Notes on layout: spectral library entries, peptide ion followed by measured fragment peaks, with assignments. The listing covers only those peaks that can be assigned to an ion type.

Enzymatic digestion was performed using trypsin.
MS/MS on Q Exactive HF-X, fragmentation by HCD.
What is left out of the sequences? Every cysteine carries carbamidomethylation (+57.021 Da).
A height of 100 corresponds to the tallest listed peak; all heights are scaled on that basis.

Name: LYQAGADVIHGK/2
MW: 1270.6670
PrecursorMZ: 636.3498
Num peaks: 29
101.073 49 immonium Q
110.073 8 immonium H
129.104 24 y_1-H2O
130.088 11 y_1-NH3
136.078 71 immonium Y
147.115 29 y_1
172.110 8 internal QA-CO
200.106 12 internal QA
204.137 20 y_2
213.162 12 internal VI
249.163 100 a_2
277.158 47 b_2
292.133 28 internal YQ
341.197 55 y_3
363.169 8 internal YQA
405.220 33 b_3
454.282 17 y_4
476.258 8 b_4
489.269 59 y_10-H2O++
489.763 58 y_10-NH3++
553.353 16 y_5
579.810 11 y_11++
668.383 16 y_6
739.421 10 y_7
796.443 67 y_8
867.479 83 y_9
977.524 7 y_10-H2O
978.515 36 y_10-NH3
995.542 24 y_10
Reliability: firm

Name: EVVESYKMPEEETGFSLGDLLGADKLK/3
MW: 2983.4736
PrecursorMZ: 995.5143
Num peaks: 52
102.057 8 a_1
120.083 36 immonium F
129.104 31 y_1-H2O
130.088 7 y_1-NH3
147.115 17 y_1
201.126 73 a_2
211.111 12 b_2-H2O
229.122 97 b_2
260.200 11 y_2
310.181 19 b_3-H2O
316.155 9 internal VES
328.192 25 b_3
356.149 9 internal PEE
388.297 21 y_3
439.224 7 b_4-H2O
457.235 16 b_4
485.194 11 internal PEEE
503.327 13 y_4
508.246 8 internal ESYK
515.310 11 y_10++
526.257 12 b_5-H2O
544.269 11 b_5
571.852 11 y_11++
574.366 9 y_5
615.372 18 y_12++
631.387 64 y_6
688.903 12 y_13++
707.330 7 b_6
717.418 12 y_14++
744.470 31 y_7
795.867 10 b_14-H2O++
804.869 7 b_14++
857.560 29 y_8
948.460 18 b_8-H2O
966.472 38 b_8
972.595 21 y_9
989.504 30 precursor-H2O+++
1010.031 27 y_19++
1029.609 100 y_10
1075.552 19 y_20++
1139.604 16 y_21++
1142.695 36 y_11
1221.144 10 y_22++
1229.727 49 y_12
1264.658 12 y_23++
1321.622 8 b_11
1329.169 13 y_24++
1376.803 11 y_13
1378.722 16 y_25++
1433.830 17 y_14
1450.659 9 b_12
1534.870 7 y_15
Reliability: firm

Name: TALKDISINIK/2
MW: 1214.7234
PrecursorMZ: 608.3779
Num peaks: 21
129.104 100 y_1-H2O
130.088 19 y_1-NH3
145.099 27 a_2
147.115 42 y_1
173.095 48 b_2
242.190 20 y_2-H2O
260.200 14 y_2
286.180 13 b_3
357.218 11 y_3-NH3
374.245 15 y_3
465.791 24 y_8++
522.335 21 y_9++
529.304 11 b_5
557.853 10 y_10++
574.362 15 y_5
642.395 7 b_6
687.451 16 y_6
802.478 57 y_7
930.575 30 y_8
956.553 14 b_9
1043.661 11 y_9
Reliability: firm